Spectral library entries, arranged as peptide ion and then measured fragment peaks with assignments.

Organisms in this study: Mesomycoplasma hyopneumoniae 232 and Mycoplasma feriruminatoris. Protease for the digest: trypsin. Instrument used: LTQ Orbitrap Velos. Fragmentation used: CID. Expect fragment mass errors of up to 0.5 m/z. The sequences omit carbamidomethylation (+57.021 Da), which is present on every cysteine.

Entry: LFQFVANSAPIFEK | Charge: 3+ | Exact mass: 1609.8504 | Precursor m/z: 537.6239
Peak,Ion m/z,relative abundance,Annotation
1,233.18,10,a2
2,261.07,12,b2
3,276.20,7,y2
4,281.08,56,
5,282.13,50,
6,283.05,14,
7,317.27,12,y5++
8,342.08,17,
9,373.31,10,
10,389.31,10,b3
11,416.22,10,
12,423.49,7,y3
13,444.21,13,
14,445.24,17,
15,445.94,11,
16,453.37,9,y8++
17,454.44,17,b8++
18,456.33,7,
19,464.59,11,
20,466.68,10,
21,467.37,16,
22,471.73,8,
23,472.41,17,
24,480.01,24,
25,480.96,45,b9-H2O++
26,483.37,7,
27,485.42,7,
28,488.33,16,
29,489.16,13,
30,490.05,12,
31,492.15,7,
32,494.05,7,
33,502.04,14,
34,502.98,10,
35,504.15,69,
36,505.17,35,
37,506.03,7,
38,508.25,11,
39,510.40,7,
40,511.72,7,
41,558.37,7,
42,586.39,8,
43,589.21,21,
44,602.99,13,
45,612.05,10,y11++
46,633.47,100,y5
47,634.45,18,y5 isotope
48,635.45,17,
49,657.83,12,
50,658.66,34,
51,667.08,38,y12-H2O++
52,676.07,13,y12++
53,682.71,12,
54,683.60,8,
55,684.50,7,
56,704.59,13,y6
57,706.60,11,b6
58,719.44,7,
59,724.81,7,
60,739.67,7,
61,740.63,14,
62,791.62,8,y7
63,889.60,13,
64,928.63,9,
Estimated confidence: firm, 99%

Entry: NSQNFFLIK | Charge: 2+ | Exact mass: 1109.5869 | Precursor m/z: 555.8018
Peak,Ion m/z,relative abundance,Annotation
1,201.97,11,b2
2,260.11,22,y2
3,295.06,7,
4,300.11,6,
5,312.06,10,b3-H2O
6,313.15,6,
7,330.01,10,b3
8,373.21,30,y3
9,427.10,9,b4-NH3
10,444.09,12,b4
11,446.43,33,
12,455.15,22,
13,455.82,7,
14,462.30,11,
15,466.65,9,
16,480.13,6,
17,481.44,10,
18,490.11,20,
19,494.88,27,
20,498.83,62,y8++
21,500.36,17,
22,502.19,7,
23,503.83,23,
24,508.46,82,
25,511.32,6,
26,515.61,10,
27,516.41,10,
28,517.62,6,
29,520.35,61,y4
30,521.30,27,y4 isotope
31,524.43,39,
32,529.55,20,
33,530.33,8,
34,574.24,9,b5-NH3
35,591.31,15,b5
36,647.32,32,
37,648.32,10,
38,667.46,40,y5
39,668.39,12,y5 isotope
40,704.29,8,
41,719.57,18,
42,720.34,11,
43,721.30,9,
44,738.35,7,b6
45,781.46,100,y6
46,782.44,36,y6 isotope
47,810.42,27,
48,811.41,10,
49,817.42,7,
50,833.36,7,b7-H2O
51,834.35,20,b7-NH3
52,835.27,7,b7-NH3 isotope
53,851.37,8,b7
54,892.48,16,y7-NH3
55,909.49,68,y7
56,910.53,26,y7 isotope
57,930.51,10,
58,946.45,15,b8-H2O
59,947.43,35,b8-NH3
60,948.49,9,b8-NH3 isotope
61,964.56,21,b8
62,965.59,8,b8 isotope
63,1006.50,37,
64,1007.59,20,
Estimated confidence: firm, 99%

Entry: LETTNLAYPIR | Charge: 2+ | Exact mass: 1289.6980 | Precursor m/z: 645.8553
Peak,Ion m/z,relative abundance,Annotation
1,230.03,9,
2,242.19,5,
3,243.07,8,b2
4,286.13,7,
5,382.16,8,
6,385.21,80,y3
7,386.20,7,y3 isotope
8,399.30,8,
9,427.24,4,b4-H2O
10,506.80,17,
11,514.25,5,
12,515.85,16,y9-H2O++
13,523.29,4,
14,524.38,12,
15,530.18,5,
16,531.21,5,
17,532.11,5,
18,541.26,7,b5-H2O
19,542.26,7,b5-NH3
20,548.30,100,y4
21,549.28,14,y4 isotope
22,559.31,6,b5
23,567.33,7,
24,571.30,4,
25,575.07,4,
26,584.28,8,
27,585.34,5,
28,586.42,4,
29,592.37,5,
30,593.27,5,
31,594.23,5,
32,596.57,6,
33,601.34,44,
34,602.30,12,
35,603.25,5,
36,609.24,6,
37,610.39,12,
38,611.37,13,
39,612.35,4,
40,614.49,7,
41,618.19,5,
42,619.32,94,y5
43,620.27,13,y5 isotope
44,654.30,9,b6-H2O
45,655.38,7,
46,672.34,9,b6
47,707.37,5,
48,708.43,8,
49,725.41,14,b7-H2O
50,726.35,17,b7-NH3
51,732.50,24,y6
52,733.51,7,y6 isotope
53,743.37,22,b7
54,744.46,5,b7 isotope
55,846.47,23,y7
56,870.51,5,
57,871.42,7,
58,888.47,16,b8-H2O
59,889.46,18,b8-NH3
60,906.46,26,b8
61,907.44,5,b8 isotope
62,947.62,13,y8
63,1048.58,33,y9
64,1049.50,4,y9 isotope
Estimated confidence: firm, 99%